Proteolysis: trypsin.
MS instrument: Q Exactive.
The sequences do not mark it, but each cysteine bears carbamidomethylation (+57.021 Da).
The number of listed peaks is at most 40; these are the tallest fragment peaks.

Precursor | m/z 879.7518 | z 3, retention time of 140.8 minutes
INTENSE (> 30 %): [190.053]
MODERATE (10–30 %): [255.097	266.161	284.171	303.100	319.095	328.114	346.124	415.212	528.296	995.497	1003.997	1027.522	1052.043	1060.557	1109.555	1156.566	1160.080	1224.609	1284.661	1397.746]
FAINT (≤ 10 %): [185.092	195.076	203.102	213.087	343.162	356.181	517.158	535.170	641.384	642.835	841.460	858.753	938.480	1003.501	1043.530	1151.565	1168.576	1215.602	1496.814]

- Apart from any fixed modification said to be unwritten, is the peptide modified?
  Modified: yes (acetylation on the N-terminus and oxidation on M1).

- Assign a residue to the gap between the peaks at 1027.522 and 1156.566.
  Spacing 129.044 -> glutamate (E), residue mass 129.043.

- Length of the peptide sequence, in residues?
  The peptide is 22 residues long.

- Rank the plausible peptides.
  (+42.01)-M(+15.99)ETDLNDYTVIKEGEAEILMHK
P(correct): 99%

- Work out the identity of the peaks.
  {"b1": 190.053, "y2": 284.171, "y11": 1284.661, "y21^2": 1224.609, "y10": 1156.566, "y9": 1027.522, "y17^2": 995.497, "y19^2": 1109.555, "y20^2": 1160.080, "int. ETD": 346.124, "y3": 415.212, "y12": 1397.746, "y18^2": 1052.043, "int. ETD-18": 328.114, "y4": 528.296, "b2-64": 255.097, "b2": 319.095, "y2-18": 266.161, "y21-18^2": 1215.602, "y11^2": 642.835, "y7": 841.460, "y16^2": 938.480, "b4": 535.170, "b4-18": 517.158, "y5": 641.384, "int. DLN": 343.162, "y20-17^2": 1151.565, "y18-17^2": 1043.530, "y13": 1496.814}

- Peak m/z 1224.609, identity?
  The peak at m/z 1224.609 is the ion y21^2, which here means the last 21 residues (ETDLNDYTVIKEGEAEILMHK), charge 2+.

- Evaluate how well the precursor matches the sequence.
  Using the theoretical m/z of 879.7523, one obtains an error of -0.5 ppm.

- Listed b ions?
  b1, b2 and b4.